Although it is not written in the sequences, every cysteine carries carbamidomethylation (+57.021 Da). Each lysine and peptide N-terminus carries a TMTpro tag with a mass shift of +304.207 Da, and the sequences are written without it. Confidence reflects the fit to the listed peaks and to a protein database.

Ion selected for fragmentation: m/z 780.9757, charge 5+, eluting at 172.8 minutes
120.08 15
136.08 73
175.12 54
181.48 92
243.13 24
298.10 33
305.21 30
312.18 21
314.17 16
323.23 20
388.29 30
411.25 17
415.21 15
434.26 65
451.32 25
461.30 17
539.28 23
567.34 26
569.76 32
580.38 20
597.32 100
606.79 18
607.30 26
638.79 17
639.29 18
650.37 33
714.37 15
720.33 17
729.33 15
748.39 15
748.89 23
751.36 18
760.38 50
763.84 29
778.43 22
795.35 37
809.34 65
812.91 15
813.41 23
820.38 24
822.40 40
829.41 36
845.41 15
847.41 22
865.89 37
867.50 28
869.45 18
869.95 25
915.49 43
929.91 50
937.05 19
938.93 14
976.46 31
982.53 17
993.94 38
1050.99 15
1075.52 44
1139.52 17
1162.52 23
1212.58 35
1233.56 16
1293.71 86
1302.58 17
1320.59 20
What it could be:
1. EYYSEADASHCIQQILEAVLHCHQM[+15.9949]GVVHR (99%)
Mods: oxidation on M25
Molecular formula: C161[13C]7H259N47[15N]2O52S3
Theoretical neutral mass: 3899.8466 Da
Matched intensity: 61%
Cleavages seen: 20 of 29
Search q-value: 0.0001
Order taken from the database: A6-D7, I15-L20, C22-Q24, G26-V27
Fragment matches:
y1 175.12
y2 312.18
y3 411.25
y5 567.34
y6 714.37
y9 1139.52
y10++ 638.79
b1 434.26
b2 597.32
b3 760.38
b4 847.41
b5 976.46
b7 1162.52
b8 1233.56
b9 1320.59
b10++ 729.33
b11++ 809.34
b12++ 865.89
b13++ 929.91
b14++ 993.94
y6-CH4SO 650.37
y7-CH4SO 778.43
y8-CH4SO 915.49
y9-CH4SO 1075.52
y10-CH4SO 1212.58
y10-CH4SO++ 606.79
b4-H2O 829.41
b9-H2O 1302.58
b10-H2O++ 720.33
internal LE 243.13
internal HC 298.10
internal LEA 314.17
Imm-Y 136.08
whole tag 305.21
y10-CH4SO++ 13C 607.30
y10++ 13C 639.29

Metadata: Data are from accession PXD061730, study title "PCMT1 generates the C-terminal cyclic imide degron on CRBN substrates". Species listed for the study: Homo sapiens and Mus musculus. Sample details: run type: fraction series; material: hippocampus; tmt channels: wild type and Crbn knockout mice (4 each); fraction: 14. Protease used: trypsin. Precursors were fragmented using HCD; instrument: Orbitrap Eclipse.